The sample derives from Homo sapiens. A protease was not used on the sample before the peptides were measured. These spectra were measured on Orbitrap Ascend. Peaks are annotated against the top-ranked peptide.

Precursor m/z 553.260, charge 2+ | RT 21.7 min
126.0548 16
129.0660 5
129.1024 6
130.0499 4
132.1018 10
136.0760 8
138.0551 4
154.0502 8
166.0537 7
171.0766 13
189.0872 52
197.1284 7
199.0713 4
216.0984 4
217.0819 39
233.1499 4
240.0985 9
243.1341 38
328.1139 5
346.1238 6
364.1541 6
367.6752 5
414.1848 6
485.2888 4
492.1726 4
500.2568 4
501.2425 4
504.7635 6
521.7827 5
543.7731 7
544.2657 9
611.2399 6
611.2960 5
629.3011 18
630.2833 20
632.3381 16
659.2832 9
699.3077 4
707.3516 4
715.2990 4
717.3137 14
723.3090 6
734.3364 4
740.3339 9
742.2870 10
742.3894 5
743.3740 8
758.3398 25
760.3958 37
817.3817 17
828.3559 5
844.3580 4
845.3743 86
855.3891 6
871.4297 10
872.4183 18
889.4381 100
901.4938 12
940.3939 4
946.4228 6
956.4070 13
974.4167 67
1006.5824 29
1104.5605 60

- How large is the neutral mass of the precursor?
  The expression (m/z − 1.00728) × 2 evaluates to 1104.505 Da.

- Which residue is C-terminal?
  Leucine or isoleucine, L/I.

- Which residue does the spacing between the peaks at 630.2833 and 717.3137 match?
  A gap of 87.0304 fits serine (S), residue mass 87.0320.

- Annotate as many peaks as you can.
  132.1018 -> y1+, 632.3381 -> y5+, 760.3958 -> y6+, 889.4381 -> y7+, 217.0819 -> b2+, 346.1238 -> b3+, 630.2833 -> b5+, 717.3137 -> b6+, 845.3743 -> b7+, 974.4167 -> b8+, 243.1341 -> y2-H2O+, 742.3894 -> y6-H2O+, 743.3740 -> y6-NH3+, 871.4297 -> y7-H2O+, 872.4183 -> y7-NH3+, 199.0713 -> b2-H2O+, 328.1139 -> b3-H2O+, 699.3077 -> b6-H2O+, 828.3559 -> b7-NH3+, 414.1848 -> b7-H2O++, 956.4070 -> b8-H2O+, 189.0872 -> a2+, 817.3817 -> a7+, 946.4228 -> a8+, 216.0984 -> int. SQ, 500.2568 -> int. QRSQ, 501.2425 -> int. EQRS

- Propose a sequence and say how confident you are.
  SEEQRSQEL (confidence 99%)